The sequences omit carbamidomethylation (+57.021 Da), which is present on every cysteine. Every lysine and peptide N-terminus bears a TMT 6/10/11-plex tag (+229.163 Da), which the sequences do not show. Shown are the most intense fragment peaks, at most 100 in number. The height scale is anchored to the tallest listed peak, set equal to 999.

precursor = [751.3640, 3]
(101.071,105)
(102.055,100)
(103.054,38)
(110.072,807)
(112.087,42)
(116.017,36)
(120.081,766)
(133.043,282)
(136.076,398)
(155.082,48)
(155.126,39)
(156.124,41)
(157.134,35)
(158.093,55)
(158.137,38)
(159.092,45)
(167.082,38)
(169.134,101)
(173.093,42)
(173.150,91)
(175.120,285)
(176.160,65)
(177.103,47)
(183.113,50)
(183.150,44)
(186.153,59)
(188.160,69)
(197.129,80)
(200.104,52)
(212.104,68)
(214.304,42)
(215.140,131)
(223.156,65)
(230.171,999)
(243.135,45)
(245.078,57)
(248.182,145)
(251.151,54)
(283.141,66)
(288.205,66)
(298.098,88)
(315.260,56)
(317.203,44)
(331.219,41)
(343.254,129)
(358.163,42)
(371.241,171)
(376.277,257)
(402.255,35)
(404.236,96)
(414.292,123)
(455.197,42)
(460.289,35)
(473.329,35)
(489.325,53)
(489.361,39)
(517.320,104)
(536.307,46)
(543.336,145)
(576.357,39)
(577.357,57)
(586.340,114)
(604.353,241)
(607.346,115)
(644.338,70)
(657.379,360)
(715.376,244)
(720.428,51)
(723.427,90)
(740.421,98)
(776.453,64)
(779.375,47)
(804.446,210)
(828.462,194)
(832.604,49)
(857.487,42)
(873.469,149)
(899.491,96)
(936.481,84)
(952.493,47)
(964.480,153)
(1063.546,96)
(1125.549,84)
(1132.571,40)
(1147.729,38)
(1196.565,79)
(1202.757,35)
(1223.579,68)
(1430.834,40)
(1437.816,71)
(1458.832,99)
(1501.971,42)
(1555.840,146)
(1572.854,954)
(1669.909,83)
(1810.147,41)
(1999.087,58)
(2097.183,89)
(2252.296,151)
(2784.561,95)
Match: LAENFCVCHLATGDM[Oxidation]LR (prob. 0.99)
Elemental formula: C92[13C]4H155N26[15N]O29S3 | Intensity explained: 47% | Cleavages seen: 11 of 16 | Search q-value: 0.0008 | Measured neutral mass: 2251.070 Da | Order taken from the database: H9-L10, A11-M15
Interpreted peaks:
102.055	imm E
110.072	imm H
112.087	imm R-NH3
120.081	imm F
133.043	imm C(cam)
158.093	y1-NH3
175.120	y1
230.171	whole tag
288.205	y2
315.260	a1
343.254	b1
371.241	y3-CH4SO
414.292	b2
543.336	b3
644.338	y6-CH4SO
657.379	b4
715.376	y7-CH4SO
776.453	a5
779.375	y7
804.446	b5
828.462	y8-CH4SO
936.481	a6
964.480	b6
1063.546	b7
1125.549	y10-CH4SO
1223.579	b8

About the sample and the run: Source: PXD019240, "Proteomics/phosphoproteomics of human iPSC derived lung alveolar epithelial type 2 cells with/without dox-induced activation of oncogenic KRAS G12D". The sample was prepared from Homo sapiens. Digested with trypsin. Source instrument: Q Exactive HF-X. Processing: isotope clusters collapsed and converted to charge 1; other peaks left as measured.